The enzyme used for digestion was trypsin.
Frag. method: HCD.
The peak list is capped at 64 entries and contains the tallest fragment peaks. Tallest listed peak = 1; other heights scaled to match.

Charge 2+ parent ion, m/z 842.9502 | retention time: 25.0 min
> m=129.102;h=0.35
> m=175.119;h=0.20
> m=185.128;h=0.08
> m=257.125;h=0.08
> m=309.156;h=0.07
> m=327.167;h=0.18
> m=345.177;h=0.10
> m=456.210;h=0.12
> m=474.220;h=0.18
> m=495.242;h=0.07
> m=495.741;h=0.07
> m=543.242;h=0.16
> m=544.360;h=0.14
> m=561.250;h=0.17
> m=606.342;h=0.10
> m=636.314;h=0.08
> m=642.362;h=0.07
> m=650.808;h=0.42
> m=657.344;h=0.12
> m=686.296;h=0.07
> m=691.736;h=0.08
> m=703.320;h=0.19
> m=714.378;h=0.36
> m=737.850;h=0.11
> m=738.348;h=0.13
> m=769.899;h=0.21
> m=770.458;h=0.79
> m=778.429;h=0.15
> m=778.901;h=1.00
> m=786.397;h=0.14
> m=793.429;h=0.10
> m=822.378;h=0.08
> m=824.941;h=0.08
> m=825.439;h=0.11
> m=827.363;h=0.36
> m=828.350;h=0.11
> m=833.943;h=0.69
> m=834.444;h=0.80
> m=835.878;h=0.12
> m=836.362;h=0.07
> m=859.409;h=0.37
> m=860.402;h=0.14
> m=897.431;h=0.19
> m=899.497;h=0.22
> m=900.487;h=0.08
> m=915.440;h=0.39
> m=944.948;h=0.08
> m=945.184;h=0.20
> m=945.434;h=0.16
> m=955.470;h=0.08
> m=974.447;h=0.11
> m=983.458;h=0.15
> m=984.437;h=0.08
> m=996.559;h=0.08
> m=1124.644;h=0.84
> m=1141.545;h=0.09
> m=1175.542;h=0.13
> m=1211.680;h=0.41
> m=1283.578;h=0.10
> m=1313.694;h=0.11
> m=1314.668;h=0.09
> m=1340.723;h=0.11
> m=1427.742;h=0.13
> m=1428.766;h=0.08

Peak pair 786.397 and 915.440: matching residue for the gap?
Taking the difference yields 129.043, in agreement with glutamate (E), residue mass 129.043.

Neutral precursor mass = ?
The expression (m/z − 1.00728) × 2 evaluates to 1683.886 Da.

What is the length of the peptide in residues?
The peptide is 14 residues long.

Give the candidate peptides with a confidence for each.
[+42.0106]-SKSESPKEPEQLRK (prob. 0.99)

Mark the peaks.
129.102 -> y1-H2O, 327.167 -> b3-H2O, 345.177 -> b3, 456.210 -> b4-H2O, 474.220 -> b4, 543.242 -> b5-H2O, 544.360 -> y4, 561.250 -> b5, 606.342 -> y10^2+, 714.378 -> y12^2+, 769.899 -> b13^2+, 770.458 -> y6, 778.429 -> y13^2+, 786.397 -> b7, 833.943 -> parent-H2O^2+, 834.444 -> parent-NH3^2+, 897.431 -> b8-H2O, 899.497 -> y7, 915.440 -> b8, 1124.644 -> y9, 1141.545 -> b10, 1211.680 -> y10, 1340.723 -> y11, 1427.742 -> y12